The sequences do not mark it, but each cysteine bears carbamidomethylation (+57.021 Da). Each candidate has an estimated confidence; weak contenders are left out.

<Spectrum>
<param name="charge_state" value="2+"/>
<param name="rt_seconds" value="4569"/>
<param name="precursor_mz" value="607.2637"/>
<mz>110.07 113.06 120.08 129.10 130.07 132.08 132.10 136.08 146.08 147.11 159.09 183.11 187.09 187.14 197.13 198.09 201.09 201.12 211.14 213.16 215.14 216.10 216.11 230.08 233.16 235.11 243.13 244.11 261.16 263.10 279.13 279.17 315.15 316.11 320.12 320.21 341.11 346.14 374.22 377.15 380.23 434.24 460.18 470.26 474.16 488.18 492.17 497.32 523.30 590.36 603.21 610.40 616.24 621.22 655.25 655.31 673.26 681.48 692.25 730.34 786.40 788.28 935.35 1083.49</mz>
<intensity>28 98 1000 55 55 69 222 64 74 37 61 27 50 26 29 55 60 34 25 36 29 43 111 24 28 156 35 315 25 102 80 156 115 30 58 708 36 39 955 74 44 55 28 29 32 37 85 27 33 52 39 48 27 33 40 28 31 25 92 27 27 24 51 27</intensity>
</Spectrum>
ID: GWAEDGGFDFL
Conf.: confident, 99%
Calculated mass: 1212.5088 Da | Backbone bonds with an ion: 7 of 10 | Measured neutral mass: 1212.513 Da | Peptide ends: one end was not made by the enzyme | Order not fixed by the main ion series: G1-W2, E4-D5, F8-D9
Fragment ions:
120.08 → immonium F
132.10 → y(1)
159.09 → immonium W
216.11 → a(2)
230.08 → int(DGG)
244.11 → b(2)
261.16 → y(2)-H2O
279.17 → y(2)
315.15 → b(3)
316.11 → int(AED)
320.12 → int(GFD)
377.15 → int(DGGF)
616.24 → b(6)
655.25 → b(7)-H2O
655.31 → y(6)
673.26 → b(7)
935.35 → b(9)

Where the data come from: Enzymatic digestion was performed using trypsin. Recorded on Orbitrap Exploris 480.